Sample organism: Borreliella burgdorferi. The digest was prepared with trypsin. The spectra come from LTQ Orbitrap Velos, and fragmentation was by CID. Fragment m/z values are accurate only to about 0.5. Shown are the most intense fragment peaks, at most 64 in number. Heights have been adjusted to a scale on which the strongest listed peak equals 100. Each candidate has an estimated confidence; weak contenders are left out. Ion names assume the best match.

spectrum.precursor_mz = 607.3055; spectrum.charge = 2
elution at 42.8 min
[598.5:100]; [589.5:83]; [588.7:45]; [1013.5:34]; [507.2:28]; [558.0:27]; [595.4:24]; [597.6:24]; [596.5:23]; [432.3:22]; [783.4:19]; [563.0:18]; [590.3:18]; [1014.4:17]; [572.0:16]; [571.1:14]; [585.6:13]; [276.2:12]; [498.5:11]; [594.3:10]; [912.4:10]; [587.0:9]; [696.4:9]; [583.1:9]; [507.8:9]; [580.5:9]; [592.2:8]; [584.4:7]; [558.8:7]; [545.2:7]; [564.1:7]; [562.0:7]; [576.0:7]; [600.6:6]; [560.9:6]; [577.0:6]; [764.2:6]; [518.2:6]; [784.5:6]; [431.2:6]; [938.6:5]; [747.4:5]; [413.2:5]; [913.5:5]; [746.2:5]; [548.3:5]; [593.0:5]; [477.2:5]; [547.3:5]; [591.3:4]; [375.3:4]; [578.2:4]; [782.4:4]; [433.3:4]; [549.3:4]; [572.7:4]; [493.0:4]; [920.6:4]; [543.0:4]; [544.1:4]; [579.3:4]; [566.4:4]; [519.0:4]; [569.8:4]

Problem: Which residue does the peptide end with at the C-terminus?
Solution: R (arginine).

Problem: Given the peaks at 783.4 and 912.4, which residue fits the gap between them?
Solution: Delta = 129.0; match: glutamate (E) (residue mass 129.0).

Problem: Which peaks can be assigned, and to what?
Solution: {"y2": 276.2, "y3": 375.3, "y4": 432.3, "y5": 595.4, "y6": 696.4, "y7": 783.4, "y8": 912.4, "y9": 1013.5, "b4": 431.2, "b5": 518.2, "b7": 782.4, "b9": 938.6, "y9-H2O²⁺": 498.5, "b4-H2O": 413.2, "prec-H2O²⁺": 598.5, "y4+i": 433.3, "y7+i": 784.5, "y8+i": 913.5, "y9+i": 1014.4}

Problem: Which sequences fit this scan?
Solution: SITESTYGVTR
How sure: 0.99

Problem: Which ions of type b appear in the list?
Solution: b4, b5, b7 and b9.

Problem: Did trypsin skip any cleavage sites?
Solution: Count: 0.

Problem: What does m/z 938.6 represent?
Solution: The ion observed at m/z 938.6 is b9. It represents the first 9 residues (SITESTYGV), charge 1+.